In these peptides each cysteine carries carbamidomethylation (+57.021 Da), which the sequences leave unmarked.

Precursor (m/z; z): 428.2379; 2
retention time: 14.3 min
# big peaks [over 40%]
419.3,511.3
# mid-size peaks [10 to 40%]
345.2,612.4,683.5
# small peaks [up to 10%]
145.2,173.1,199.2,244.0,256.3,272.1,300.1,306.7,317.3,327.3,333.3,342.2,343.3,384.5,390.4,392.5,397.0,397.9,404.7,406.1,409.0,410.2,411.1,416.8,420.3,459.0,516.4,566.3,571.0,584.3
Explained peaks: [(272.1, "y2 +PR"), (511.3, "y5 +PAA"), (256.3, "y5 2+"), (612.4, "y6 +T"), (306.7, "y6 2+"), (683.5, "y7 +A"), (173.1, "b2 +TA"), (244.0, "b3 +A"), (345.2, "b4 +T"), (584.3, "b7 +PAA"), (327.3, "b4-H2O"), (145.2, "a2"), (419.3, "precursor-H2O 2+")]
Peptide: TAATPAAPR
Confidence: 0.99
Mods: none
Elemental formula: C36H62N12O12
Bond coverage: 4 of 8
Neutral mass: 854.461 Da
Cleavage: one end was not made by the enzyme
Residues whose order the peaks leave open: T1-A2, P5-A7, P8-R9

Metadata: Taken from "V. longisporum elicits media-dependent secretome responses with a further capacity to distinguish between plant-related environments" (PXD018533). The sample was obtained from Verticillium longisporum. The sample: strain: Vl43; material: culture supernatant (exoproteome); medium: simulated xylem medium; time: 4 days in test medium after 4 days pre-culture. The proteins underwent trypsin digestion. MS2 spectra: CID, acquired on LTQ Orbitrap Velos. Fragment tolerance: 0.5 m/z.